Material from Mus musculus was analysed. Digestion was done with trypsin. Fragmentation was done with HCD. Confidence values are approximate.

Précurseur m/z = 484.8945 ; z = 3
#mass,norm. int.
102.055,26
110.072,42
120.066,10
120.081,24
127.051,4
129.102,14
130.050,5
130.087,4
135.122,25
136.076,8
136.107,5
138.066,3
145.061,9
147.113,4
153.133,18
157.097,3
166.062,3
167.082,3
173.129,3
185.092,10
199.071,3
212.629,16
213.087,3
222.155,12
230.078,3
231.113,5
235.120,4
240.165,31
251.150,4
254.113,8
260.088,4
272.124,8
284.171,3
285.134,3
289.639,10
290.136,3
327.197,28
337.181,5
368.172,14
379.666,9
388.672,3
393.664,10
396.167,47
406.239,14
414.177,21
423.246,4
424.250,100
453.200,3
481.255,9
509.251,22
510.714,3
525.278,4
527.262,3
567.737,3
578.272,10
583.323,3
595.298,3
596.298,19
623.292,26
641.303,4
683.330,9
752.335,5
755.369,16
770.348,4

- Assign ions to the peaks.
  * 153.13 = y1+ +K(+6)
* 240.17 = y2+ +S
* 327.20 = y3+ +S
* 424.25 = y4+ +P
* 212.63 = y4++
* 596.30 = y6+ +GD
* 683.33 = y7+ +S
* 414.18 = b3+ +EFH
* 527.26 = b4+ +L
* 641.30 = b5+ +N
* 770.35 = b6+ +E
* 135.12 = y1-H2O+
* 136.11 = y1-NH3+
* 222.16 = y2-H2O+
* 406.24 = y4-H2O+
* 290.14 = y6-NH3++
* 396.17 = b3-H2O+
* 509.25 = b4-H2O+
* 623.29 = b5-H2O+
* 752.34 = b6-H2O+
* 102.06 = a1+
* 127.05 = int SG-H2O
* 145.06 = int SG
* 157.10 = int PS-CO
* 167.08 = int PS-H2O
* 185.09 = int PS
* 213.09 = int DP
* 251.15 = int HL
* 254.11 = int PSS-H2O
* 260.09 = int SGD
* 272.12 = int PSS
* 285.13 = int FH
* 110.07 = immonium H
* 120.08 = immonium F

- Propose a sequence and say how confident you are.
  EFHLNESGDPSSK(+6) (secure, 99%)

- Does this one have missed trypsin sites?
  Zero.

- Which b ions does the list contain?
  b3, b4, b5 and b6.

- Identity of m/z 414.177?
  m/z 414.177 is assigned as b3+, that is, the first 3 residues (EFH), charge 1+.